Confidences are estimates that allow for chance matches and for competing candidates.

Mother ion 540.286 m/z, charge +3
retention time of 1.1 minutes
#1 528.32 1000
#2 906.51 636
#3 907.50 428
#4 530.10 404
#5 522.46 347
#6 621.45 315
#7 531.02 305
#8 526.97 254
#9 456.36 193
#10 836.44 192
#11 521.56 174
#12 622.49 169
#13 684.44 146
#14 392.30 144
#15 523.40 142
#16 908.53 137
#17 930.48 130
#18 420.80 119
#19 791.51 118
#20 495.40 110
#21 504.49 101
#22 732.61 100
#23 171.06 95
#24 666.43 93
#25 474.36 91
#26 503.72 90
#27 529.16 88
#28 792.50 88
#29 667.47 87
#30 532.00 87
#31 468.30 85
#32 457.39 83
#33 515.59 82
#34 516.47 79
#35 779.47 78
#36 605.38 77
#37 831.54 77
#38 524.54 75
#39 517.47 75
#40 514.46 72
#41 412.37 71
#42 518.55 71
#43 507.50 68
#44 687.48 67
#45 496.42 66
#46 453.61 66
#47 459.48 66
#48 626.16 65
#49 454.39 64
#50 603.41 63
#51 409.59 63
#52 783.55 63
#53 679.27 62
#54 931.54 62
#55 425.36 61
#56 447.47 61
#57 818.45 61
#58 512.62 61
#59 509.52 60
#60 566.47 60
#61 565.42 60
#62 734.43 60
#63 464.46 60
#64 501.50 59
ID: QVELTLVGSSTELDK (90%)
Molecular formula: C69H119N17O27
Theoretical neutral mass: 1617.8461 Da
Share of listed intensity explained: 14%
Residues the ladder does not order: Q1-L6, E12-K15
Fragment matches: b7(2+) = 392.30; b8(2+) = 420.80; b9(2+) = 464.46; y9(2+) = 468.30; y4 = 504.49; y5 = 605.38; b6-H2O = 666.43; b6 = 684.44; y7 = 779.47; b7 = 783.55; y8-H2O = 818.45; y8 = 836.44

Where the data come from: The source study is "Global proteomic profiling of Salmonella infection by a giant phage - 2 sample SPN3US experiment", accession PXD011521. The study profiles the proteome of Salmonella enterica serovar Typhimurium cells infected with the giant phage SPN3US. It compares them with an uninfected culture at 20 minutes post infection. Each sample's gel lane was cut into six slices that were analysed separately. For digestion, trypsin was used. Run on LTQ Orbitrap Velos. Low-resolution MS/MS; allow 0.5 m/z on fragment masses.